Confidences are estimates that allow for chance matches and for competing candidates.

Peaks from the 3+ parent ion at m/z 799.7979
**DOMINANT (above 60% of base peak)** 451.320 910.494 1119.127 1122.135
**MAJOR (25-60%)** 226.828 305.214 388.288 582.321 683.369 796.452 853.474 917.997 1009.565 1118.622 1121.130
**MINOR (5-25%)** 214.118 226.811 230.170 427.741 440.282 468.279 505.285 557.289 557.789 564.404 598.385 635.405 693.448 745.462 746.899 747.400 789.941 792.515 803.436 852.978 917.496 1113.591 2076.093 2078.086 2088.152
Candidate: (tmtpro)-STFRPNPIGMSLVELK(tmtpro) [probable, 90%]
Monoisotopic mass: 2396.3747 Da
Bond coverage: 5 of 15
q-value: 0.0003
Precursor neutral mass: 2396.372 Da
Order not shown by the fragments: S1-S11
Matched peaks:
intact tag: 305.214
y1: 451.320
y2: 564.404
y3: 693.448
b11^2: 746.899
b11^2 13C: 747.400
y4: 792.515
b12^2: 803.436
b13^2: 852.978
b13^2 13C: 853.474
b14^2: 917.496

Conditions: Digestion: trypsin. Instrument of acquisition: Orbitrap Fusion Lumos.